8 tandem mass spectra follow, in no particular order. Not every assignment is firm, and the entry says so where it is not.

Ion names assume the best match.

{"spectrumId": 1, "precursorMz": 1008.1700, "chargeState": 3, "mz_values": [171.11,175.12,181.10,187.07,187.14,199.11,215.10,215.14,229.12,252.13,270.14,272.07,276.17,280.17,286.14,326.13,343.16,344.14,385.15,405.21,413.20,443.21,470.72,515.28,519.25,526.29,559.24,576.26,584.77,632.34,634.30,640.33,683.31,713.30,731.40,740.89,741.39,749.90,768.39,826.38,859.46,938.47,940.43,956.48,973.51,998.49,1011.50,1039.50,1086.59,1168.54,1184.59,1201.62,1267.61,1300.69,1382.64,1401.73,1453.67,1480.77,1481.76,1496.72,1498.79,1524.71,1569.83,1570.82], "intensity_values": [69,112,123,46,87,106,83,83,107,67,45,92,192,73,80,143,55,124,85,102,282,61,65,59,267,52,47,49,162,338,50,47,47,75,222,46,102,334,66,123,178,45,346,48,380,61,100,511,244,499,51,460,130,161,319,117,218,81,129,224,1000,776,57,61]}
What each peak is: 171.11 is internal LG, 175.12 is y1, 181.10 is internal PT-H2O, 187.07 is internal DA, 199.11 is internal PT, 215.10 is internal VD, 229.12 is internal VE, 252.13 is internal APT-H2O, 270.14 is internal APT, 272.07 is b2, 276.17 is y2, 286.14 is internal LGD, 326.13 is internal EVD-H2O, 343.16 is internal NVE, 344.14 is internal EVD, 385.15 is b3, 405.21 is y3, 413.20 is internal PTVD, 443.21 is internal VEVD, 470.72 is b8²⁺, 519.25 is y4, 526.29 is internal PTVDL, 576.26 is b10-NH3²⁺, 584.77 is b10²⁺, 632.34 is y5, 634.30 is b11²⁺, 640.33 is internal PTVDLN, 683.31 is b12-NH3²⁺, 713.30 is b6, 731.40 is y6, 740.89 is y13-H2O²⁺, 741.39 is y13-NH3²⁺, 749.90 is y13²⁺, 826.38 is b7, 859.46 is y7, 940.43 is b8, 956.48 is y8-NH3, 973.51 is y8, 1011.50 is a9, 1039.50 is b9, 1086.59 is y9, 1168.54 is b10, 1184.59 is y10-NH3, 1201.62 is y10, 1267.61 is b11, 1300.69 is y11, 1382.64 is b12, 1401.73 is y12, 1453.67 is b13, 1480.77 is y13-H2O, 1481.76 is y13-NH3, 1496.72 is a14, 1498.79 is y13, 1524.71 is b14, 1569.83 is y14, 1570.82 is y14 M+1
Possible peptides:
1) C(+57.02)Q(-17.03)LGDRLNVEVDAAPTVDLNQVLNETR (prob. 75%)

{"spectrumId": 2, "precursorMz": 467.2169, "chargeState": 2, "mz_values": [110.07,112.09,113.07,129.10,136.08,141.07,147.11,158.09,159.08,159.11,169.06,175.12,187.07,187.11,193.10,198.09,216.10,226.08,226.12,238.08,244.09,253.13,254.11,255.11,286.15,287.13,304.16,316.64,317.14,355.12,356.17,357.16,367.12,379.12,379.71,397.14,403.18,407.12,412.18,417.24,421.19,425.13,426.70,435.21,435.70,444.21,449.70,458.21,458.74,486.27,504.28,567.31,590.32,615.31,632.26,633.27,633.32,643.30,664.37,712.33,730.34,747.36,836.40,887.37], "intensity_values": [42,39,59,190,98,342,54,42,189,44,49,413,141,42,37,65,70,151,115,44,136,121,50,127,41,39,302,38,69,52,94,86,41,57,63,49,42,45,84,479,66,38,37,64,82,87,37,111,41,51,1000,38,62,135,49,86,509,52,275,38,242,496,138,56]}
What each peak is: 112.09 is R-NH3 immonium, 158.09 is y1-NH3, 159.08 is a2, 169.06 is b2-H2O, 175.12 is y1, 187.07 is b2, 198.09 is internal TN-H2O, 216.10 is internal TN, 226.08 is internal NE-H2O, 244.09 is internal NE, 286.15 is y2-H2O, 287.13 is y2-NH3, 304.16 is y2, 417.24 is y3, 458.21 is parent-H2O²⁺, 486.27 is y4-H2O, 504.28 is y4, 615.31 is y5-H2O, 633.32 is y5, 730.34 is y6-NH3, 747.36 is y6
Possible peptides:
1) (+27.99)-GTNESLER (prob. 75%)
2) GT(+27.99)NESLER (prob. 10%)

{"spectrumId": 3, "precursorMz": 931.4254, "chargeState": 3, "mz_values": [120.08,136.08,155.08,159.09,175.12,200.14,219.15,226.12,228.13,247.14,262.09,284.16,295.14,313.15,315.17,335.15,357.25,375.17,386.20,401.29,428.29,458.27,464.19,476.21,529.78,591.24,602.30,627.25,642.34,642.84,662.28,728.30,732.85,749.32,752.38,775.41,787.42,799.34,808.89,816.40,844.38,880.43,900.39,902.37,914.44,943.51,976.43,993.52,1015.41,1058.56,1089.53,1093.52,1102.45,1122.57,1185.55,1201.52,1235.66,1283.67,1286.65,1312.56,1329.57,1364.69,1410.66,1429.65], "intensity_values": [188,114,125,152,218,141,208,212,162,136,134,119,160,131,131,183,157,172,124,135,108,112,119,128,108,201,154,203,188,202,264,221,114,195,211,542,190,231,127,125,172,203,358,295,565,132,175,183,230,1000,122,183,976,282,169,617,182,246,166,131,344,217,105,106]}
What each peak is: 136.08 is Y immonium, 175.12 is y1, 295.14 is b3-H2O, 313.15 is b3, 315.17 is internal SIN, 335.15 is y2, 375.17 is internal NLM(+15.99), 386.20 is internal ASIN, 464.19 is y3, 476.21 is b4, 591.24 is b5, 627.25 is y4, 662.28 is b6, 728.30 is y5, 749.32 is b7, 799.34 is y6, 844.38 is b8-H2O, 900.39 is y7, 976.43 is b9, 1015.41 is y8, 1089.53 is b10, 1102.45 is y9, 1201.52 is y10, 1312.56 is y11-NH3, 1329.57 is y11
Possible peptides:
1) PSQYDASINLM(+15.99)NLQVSDTATYEC(+57.02)R (prob. 99%)

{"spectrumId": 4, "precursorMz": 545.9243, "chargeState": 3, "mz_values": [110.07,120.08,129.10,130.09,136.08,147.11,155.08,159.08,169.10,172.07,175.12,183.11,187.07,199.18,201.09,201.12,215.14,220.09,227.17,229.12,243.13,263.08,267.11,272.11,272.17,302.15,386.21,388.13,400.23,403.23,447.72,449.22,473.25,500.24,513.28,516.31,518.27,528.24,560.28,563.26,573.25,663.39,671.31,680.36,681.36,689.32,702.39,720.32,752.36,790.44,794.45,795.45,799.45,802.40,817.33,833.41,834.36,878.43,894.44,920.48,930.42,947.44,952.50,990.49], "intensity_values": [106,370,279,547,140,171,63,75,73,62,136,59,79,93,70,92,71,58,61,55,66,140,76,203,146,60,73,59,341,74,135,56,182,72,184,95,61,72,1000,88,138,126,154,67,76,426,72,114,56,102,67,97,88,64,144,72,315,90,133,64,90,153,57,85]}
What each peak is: 120.08 is F immonium, 155.08 is internal PG, 175.12 is y1, 215.14 is internal LE-CO, 243.13 is internal LE, 272.11 is b2, 272.17 is y2, 302.15 is internal PGF, 386.21 is y3, 449.22 is internal PGFF, 473.25 is y4, 560.28 is y5, 563.26 is internal PGFFN, 573.25 is b5, 671.31 is y6-H2O, 689.32 is y6, 720.32 is b6, 802.40 is y7, 817.33 is b7-NH3, 834.36 is b7, 930.42 is b8-NH3, 947.44 is b8
Possible peptides:
1) C(+39.99)KPGFFNLESSNPR (prob. 75%)

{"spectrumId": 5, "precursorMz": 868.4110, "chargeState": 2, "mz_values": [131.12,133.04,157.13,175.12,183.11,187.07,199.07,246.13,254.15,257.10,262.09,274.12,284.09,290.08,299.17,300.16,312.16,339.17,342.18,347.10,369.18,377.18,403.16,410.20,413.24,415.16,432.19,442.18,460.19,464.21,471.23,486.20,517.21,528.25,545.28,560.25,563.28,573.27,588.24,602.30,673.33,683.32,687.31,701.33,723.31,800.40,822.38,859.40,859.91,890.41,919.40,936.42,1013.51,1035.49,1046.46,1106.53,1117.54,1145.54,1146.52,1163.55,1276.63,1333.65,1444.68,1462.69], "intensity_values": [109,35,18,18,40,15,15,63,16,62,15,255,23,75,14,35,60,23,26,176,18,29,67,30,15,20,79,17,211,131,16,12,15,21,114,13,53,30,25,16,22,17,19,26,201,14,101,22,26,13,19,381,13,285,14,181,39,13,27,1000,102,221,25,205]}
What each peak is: 133.04 is C(cam) immonium, 175.12 is y1, 187.07 is internal EG, 246.13 is a2, 262.09 is internal C(+57.02)E-CO, 274.12 is b2, 290.08 is internal C(+57.02)E, 299.17 is internal GIGA, 300.16 is internal EGI, 347.10 is internal C(+57.02)EG, 377.18 is y3, 403.16 is b3, 432.19 is a4, 442.18 is b4-H2O, 460.19 is b4, 464.21 is y4, 545.28 is a5, 563.28 is y5, 573.27 is b5, 673.33 is a7, 683.32 is b7-H2O, 701.33 is b7, 723.31 is y6, 800.40 is b8, 822.38 is y7, 859.40 is parent-H2O²⁺, 859.91 is parent-H2O²⁺ M+1, 919.40 is y8-NH3, 936.42 is y8, 1013.51 is b10, 1035.49 is y9, 1106.53 is y10, 1145.54 is y11-H2O, 1146.52 is y11-NH3, 1163.55 is y11, 1276.63 is y12, 1333.65 is y13, 1444.68 is y14-H2O, 1462.69 is y14
Possible peptides:
1) LC(+57.02)EGIGAVNVC(+57.02)VSSS(+27.99)R (prob. 45%)
2) LC(+57.02)EGIGAVNVC(+57.02)VSS(+27.99)SR (prob. 45%)

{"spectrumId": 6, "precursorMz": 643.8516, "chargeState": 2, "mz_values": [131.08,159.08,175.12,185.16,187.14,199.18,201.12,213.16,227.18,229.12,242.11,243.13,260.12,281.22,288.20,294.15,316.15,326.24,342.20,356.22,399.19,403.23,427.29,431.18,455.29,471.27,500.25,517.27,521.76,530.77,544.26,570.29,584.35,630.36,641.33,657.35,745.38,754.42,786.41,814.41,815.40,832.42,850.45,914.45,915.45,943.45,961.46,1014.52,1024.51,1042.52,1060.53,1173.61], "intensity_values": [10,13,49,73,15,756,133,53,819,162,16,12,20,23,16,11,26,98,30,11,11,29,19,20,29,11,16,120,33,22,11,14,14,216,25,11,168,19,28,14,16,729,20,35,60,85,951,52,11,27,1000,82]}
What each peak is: 175.12 is y1, 185.16 is internal LV-CO, 199.18 is a2, 201.12 is internal VE-CO, 213.16 is internal LV, 227.18 is b2, 229.12 is internal VE, 288.20 is y2, 316.15 is internal VES, 326.24 is b3, 342.20 is internal LVE, 403.23 is y3, 427.29 is a4, 431.18 is internal VESD, 455.29 is b4, 500.25 is y4-NH3, 517.27 is y4, 521.76 is y9-H2O²⁺, 530.77 is y9²⁺, 630.36 is y5, 657.35 is b6, 745.38 is y6, 814.41 is y7-H2O, 815.40 is y7-NH3, 832.42 is y7, 943.45 is y8-H2O, 961.46 is y8, 1042.52 is y9-H2O, 1060.53 is y9, 1173.61 is y10
Possible peptides:
1) LLVESDINS(+27.99)IR (prob. 90%)

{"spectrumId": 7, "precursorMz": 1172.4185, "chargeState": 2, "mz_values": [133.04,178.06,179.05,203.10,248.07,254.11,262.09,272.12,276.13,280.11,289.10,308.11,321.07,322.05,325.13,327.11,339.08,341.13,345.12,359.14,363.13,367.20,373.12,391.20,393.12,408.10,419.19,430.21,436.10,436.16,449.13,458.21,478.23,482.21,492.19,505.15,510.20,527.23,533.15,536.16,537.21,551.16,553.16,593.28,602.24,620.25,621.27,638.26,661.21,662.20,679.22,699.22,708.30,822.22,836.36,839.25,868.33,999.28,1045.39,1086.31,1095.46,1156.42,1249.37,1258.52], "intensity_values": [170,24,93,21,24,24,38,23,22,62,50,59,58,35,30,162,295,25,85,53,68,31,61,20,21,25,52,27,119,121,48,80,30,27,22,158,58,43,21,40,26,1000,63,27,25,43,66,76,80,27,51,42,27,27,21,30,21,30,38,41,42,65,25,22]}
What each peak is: 133.04 is C(cam) immonium, 179.05 is y1, 203.10 is b2, 248.07 is internal SC(+57.02), 262.09 is internal TC(+57.02), 276.13 is internal FQ, 280.11 is internal C(+57.02)F-CO, 289.10 is internal C(+57.02)Q, 308.11 is internal C(+57.02)F, 321.07 is y2-H2O, 339.08 is y2, 341.13 is internal PTC(+57.02)-H2O, 345.12 is b3-H2O, 359.14 is internal PTC(+57.02), 363.13 is b3, 373.12 is internal PS(+27.99)C(+57.02), 408.10 is internal SC(+57.02)C(+57.02), 436.10 is y3-H2O, 436.16 is internal C(+57.02)FQ, 449.13 is internal C(+57.02)C(+57.02)Q, 458.21 is internal PTC(+57.02)V, 482.21 is a4, 492.19 is b4-H2O, 510.20 is b4, 533.15 is y4-H2O, 536.16 is internal SC(+57.02)C(+57.02)Q, 537.21 is internal TC(+57.02)FQ, 551.16 is y4, 620.25 is b5-H2O, 621.27 is internal PTC(+57.02)VY, 638.26 is b5, 661.21 is y5-H2O, 679.22 is y5, 708.30 is internal PTC(+57.02)VYS, 822.22 is y6-NH3, 836.36 is b7, 839.25 is y6, 999.28 is y7, 1086.31 is y8, 1095.46 is b9, 1249.37 is y9, 1258.52 is b10
Possible peptides:
1) TTC(+57.02)FQPTC(+57.02)VYSC(+57.02)C(+57.02)QPS(+27.99)C(+57.02)C(+57.02) (prob. 85%)

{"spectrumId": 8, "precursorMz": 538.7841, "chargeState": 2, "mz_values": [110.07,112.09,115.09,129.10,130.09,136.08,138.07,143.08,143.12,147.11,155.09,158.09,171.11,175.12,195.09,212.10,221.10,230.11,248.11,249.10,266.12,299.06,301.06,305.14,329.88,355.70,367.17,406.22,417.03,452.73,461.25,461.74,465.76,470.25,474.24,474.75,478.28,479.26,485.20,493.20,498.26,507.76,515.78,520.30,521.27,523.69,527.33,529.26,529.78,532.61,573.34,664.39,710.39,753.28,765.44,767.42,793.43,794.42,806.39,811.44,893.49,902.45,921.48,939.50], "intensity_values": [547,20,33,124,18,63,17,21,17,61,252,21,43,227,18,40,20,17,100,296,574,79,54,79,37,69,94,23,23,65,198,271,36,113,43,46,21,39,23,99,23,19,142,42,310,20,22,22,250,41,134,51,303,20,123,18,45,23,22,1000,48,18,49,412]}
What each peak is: 110.07 is H immonium, 112.09 is R-NH3 immonium, 158.09 is y1-NH3, 175.12 is y1, 195.09 is internal HG, 212.10 is internal QT-H2O, 230.11 is internal QT, 248.11 is b2-H2O, 249.10 is b2-NH3, 266.12 is b2, 355.70 is y6²⁺, 367.17 is b3, 406.22 is y7²⁺, 461.25 is y8-H2O²⁺, 461.74 is y8-NH3²⁺, 470.25 is y8²⁺, 529.78 is parent-H2O²⁺, 573.34 is y5, 710.39 is y6, 793.43 is y7-H2O, 811.44 is y7, 902.45 is b8, 921.48 is y8-H2O, 939.50 is y8
Possible peptides:
1) HQTHGS(+27.99)LLR (prob. 85%)

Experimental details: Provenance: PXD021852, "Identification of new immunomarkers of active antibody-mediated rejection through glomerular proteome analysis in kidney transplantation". The sample is from Homo sapiens. The protease used was trypsin. Instrument of acquisition: Orbitrap Fusion Lumos.